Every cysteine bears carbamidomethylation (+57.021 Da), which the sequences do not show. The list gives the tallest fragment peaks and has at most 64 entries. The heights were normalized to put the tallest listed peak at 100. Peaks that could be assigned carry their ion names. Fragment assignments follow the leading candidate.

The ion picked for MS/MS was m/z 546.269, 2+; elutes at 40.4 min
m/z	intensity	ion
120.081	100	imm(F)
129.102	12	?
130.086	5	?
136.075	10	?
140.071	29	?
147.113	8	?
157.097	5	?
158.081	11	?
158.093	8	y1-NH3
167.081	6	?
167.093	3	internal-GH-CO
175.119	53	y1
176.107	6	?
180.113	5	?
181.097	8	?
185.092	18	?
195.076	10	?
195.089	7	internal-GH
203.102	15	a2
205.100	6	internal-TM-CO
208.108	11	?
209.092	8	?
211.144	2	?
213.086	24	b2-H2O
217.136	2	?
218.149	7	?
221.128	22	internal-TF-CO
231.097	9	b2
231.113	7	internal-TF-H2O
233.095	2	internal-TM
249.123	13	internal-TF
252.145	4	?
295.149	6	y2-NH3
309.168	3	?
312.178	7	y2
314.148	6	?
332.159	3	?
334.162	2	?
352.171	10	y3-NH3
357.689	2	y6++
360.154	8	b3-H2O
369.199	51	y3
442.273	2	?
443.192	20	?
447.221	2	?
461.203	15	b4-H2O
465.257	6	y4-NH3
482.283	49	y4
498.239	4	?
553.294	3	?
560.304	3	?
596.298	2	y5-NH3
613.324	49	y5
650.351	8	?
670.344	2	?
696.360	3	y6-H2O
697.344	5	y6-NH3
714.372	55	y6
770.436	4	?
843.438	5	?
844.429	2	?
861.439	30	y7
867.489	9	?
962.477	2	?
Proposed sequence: ETFTMIGHR
Confidence in the match: 0.99
Mods: none
Monoisotopic mass: 1090.5230 Da
Share of listed intensity explained: 69%

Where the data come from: Proteins were digested with trypsin. Instrument used: Q Exactive.